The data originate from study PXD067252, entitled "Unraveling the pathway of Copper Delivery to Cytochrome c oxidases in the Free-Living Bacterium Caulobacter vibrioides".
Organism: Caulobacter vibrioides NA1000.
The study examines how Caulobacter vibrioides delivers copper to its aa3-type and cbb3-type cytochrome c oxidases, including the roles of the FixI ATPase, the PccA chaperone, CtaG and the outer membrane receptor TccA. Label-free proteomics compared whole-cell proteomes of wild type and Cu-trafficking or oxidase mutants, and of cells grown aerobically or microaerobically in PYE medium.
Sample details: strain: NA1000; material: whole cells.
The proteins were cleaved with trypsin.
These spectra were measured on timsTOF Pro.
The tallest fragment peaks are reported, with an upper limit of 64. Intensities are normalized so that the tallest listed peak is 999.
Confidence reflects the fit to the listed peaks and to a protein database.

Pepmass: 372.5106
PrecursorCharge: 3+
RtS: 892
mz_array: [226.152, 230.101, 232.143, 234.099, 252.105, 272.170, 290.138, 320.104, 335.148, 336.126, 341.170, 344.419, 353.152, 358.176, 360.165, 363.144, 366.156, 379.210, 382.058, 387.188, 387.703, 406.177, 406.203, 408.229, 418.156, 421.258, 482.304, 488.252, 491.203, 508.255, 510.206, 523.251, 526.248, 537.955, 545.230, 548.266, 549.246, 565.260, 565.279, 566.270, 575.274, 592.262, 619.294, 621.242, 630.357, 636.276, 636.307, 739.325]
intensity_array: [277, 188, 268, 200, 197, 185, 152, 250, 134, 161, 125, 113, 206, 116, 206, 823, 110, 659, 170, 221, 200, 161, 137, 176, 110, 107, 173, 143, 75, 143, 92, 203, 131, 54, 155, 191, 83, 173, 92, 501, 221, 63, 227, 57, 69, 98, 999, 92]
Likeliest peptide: VEGGHAGEFGR
Certainty: confident
Calculated monoisotopic mass: 1114.5156 Da
Precursor mass error: -5.0 ppm
Cleavages seen: 6 of 10
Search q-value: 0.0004
Measured neutral mass: 1114.510 Da
Identified fragments:
232.14  y2
379.21  y3
508.26  y4
565.28  y5
636.31  y6
387.19  y7(2+)
619.29  y6-17
360.17  b8-18(2+)